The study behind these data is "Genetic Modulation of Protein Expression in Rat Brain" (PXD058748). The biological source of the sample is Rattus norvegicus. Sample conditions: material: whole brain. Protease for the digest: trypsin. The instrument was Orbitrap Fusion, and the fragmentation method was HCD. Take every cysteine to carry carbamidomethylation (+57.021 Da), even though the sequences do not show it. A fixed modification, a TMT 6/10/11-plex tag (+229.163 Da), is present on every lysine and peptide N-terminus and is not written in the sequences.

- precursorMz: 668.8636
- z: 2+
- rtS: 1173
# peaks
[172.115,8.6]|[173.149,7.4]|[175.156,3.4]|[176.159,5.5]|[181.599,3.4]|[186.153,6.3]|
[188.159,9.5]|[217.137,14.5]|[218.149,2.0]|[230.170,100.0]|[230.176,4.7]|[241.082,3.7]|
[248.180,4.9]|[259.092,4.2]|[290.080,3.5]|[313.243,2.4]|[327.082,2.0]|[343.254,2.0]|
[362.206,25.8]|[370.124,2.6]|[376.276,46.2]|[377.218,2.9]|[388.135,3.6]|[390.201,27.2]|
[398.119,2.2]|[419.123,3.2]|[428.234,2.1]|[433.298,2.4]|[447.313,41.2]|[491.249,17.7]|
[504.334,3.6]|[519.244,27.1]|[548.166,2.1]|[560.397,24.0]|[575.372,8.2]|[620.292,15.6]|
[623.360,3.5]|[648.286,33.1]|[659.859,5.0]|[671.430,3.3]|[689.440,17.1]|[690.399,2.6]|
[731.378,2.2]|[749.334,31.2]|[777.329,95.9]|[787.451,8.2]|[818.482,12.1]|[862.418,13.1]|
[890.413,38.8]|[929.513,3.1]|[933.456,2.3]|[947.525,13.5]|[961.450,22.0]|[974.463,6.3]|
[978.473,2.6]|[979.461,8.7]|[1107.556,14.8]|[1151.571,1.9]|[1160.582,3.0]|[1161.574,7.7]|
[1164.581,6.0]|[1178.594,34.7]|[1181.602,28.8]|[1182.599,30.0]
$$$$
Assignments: {"y1 +K": 376.28, "y2 +A": 447.31, "y3 +I": 560.40, "y4 +E": 689.44, "y5 +E": 818.48, "y6 +E": 947.53, "b1 +C": 390.20, "b2 +E": 519.24, "b3 +E": 648.29, "b4 +E": 777.33, "b5 +I": 890.41, "b6 +A": 961.45, "y4-H2O": 671.43, "y6-H2O": 929.51, "a1": 362.21, "a2": 491.25, "a3": 620.29, "a4": 749.33, "a5": 862.42, "a6": 933.46, "parent-H2O²⁺": 659.86, "int. EE-H2O": 241.08, "int. EE": 259.09, "int. EEE-H2O": 370.12, "int. EEE": 388.14, "cleaved tag": 230.17}
Top hit: CEEEIAK (99%)
Share of listed intensity explained: 70% | Bond coverage: 6 of 6 | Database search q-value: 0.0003 | Source protein: Kinesin-1 heavy chain (Kif5b, Q2PQA9) | Species: Rattus norvegicus | Neutral mass: 1335.713 Da